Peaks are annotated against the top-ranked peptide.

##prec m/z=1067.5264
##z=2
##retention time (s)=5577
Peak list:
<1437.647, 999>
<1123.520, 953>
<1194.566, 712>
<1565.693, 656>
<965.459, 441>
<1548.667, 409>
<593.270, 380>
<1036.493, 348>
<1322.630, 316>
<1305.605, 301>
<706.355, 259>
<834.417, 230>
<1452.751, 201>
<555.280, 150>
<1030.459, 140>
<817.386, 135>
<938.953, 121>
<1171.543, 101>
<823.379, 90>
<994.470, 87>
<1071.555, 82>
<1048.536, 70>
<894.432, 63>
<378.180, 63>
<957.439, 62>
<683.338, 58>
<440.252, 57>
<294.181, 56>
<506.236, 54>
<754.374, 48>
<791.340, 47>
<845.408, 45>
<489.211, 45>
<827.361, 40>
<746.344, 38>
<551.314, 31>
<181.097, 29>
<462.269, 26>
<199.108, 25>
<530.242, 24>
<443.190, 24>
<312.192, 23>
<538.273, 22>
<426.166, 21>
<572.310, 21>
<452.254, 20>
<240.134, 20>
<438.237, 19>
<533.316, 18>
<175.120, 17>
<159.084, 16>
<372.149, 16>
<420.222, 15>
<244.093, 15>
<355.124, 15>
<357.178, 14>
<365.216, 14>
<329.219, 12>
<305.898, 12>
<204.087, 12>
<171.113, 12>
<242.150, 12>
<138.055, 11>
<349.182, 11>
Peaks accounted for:
int PT-CO 171.113
int PT-H2O 181.097
int PT 199.108
b3-H2O 240.134
int IQ 242.150
int QD 244.093
int PTI-H2O 294.181
int PTI 312.192
int IQD 357.178
int QDQ 372.149
y3 378.180
b5-H2O 438.237
int PTIQ 440.252
int QDQA 443.190
y4-NH3 489.211
y4 506.236
b6-H2O 551.314
int PTIQD 555.280
y5 593.270
int PTIQDQ 683.338
y6 706.355
y7-NH3 817.386
y7 834.417
y17++ 938.953
y8 965.459
b10-NH3 994.470
y9 1036.493
y10 1123.520
y11 1194.566
y12-NH3 1305.605
y12 1322.630
y13 1437.647
y14-NH3 1548.667
y14 1565.693
Call: ASVPTIQDQASAMQLSQC[Carbamidomethyl]AK
Estimated probability: 90%
Alternative assignments: none
Elemental formula: C87H148N26O32S2 | Monoisotopic mass: 2133.0194 Da | Mass error: +8.8 ppm | Bonds covered: 13 of 19 | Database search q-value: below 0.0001 | Protein: Talin-1 (TLN1, Q9Y490)

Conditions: The study covers Homo sapiens and Toxoplasma gondii RH. Conditions of this sample: strain: RH AP2XII-1 mAID / AP2XI-2 mAID; material: infected human foreskin fibroblast cells; genotype: AP2XII-1 and AP2XI-2 conditional double knockdown (auxin-inducible degron); treatment: indole-3-acetic acid (AP2 depletion); time: 48 h; medium: DMEM with 10% fetal bovine serum. Proteins were cut into peptides with trypsin. The instrument was Q Exactive HF.